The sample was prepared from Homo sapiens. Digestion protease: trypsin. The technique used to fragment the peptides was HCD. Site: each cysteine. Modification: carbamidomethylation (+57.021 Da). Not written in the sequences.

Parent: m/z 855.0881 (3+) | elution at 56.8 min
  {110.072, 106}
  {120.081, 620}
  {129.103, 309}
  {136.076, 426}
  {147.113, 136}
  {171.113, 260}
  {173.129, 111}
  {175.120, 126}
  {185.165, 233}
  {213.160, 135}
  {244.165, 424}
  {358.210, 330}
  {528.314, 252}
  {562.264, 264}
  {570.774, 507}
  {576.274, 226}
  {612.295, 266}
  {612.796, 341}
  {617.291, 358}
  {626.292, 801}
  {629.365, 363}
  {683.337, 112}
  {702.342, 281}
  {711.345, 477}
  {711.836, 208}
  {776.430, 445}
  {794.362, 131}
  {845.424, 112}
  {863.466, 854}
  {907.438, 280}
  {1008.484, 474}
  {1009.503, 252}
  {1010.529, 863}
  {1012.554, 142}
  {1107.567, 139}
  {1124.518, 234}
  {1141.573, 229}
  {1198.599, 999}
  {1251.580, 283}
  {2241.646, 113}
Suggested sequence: TPGTWNHITDQIGMFSFTGLNPK picked at isotope +1 (confidence 90%)
Modifications: none
Elemental formula: C116H172N30O34S
Calculated mass: 2561.2373 Da
Share of listed intensity explained: 72%
Bond coverage: 15 of 22
Order taken from the database: T1-H7, G19-L20
Matched peaks: 110.072 = imm H; 120.081 = imm F; 129.103 = y_1-H2O; 147.113 = y_1; 171.113 = a_2; 244.165 = y_2; 358.210 = y_3; 528.314 = y_5; 562.264 = b_10²⁺; 617.291 = b_11-H2O²⁺; 626.292 = b_11²⁺; 629.365 = y_6; 702.342 = b_13-H2O²⁺; 711.345 = b_13²⁺; 776.430 = y_7; 794.362 = b_7; 863.466 = y_8; 907.438 = b_8; 1008.484 = b_9; 1010.529 = y_9; 1141.573 = y_10; 1198.599 = y_11; 1251.580 = b_11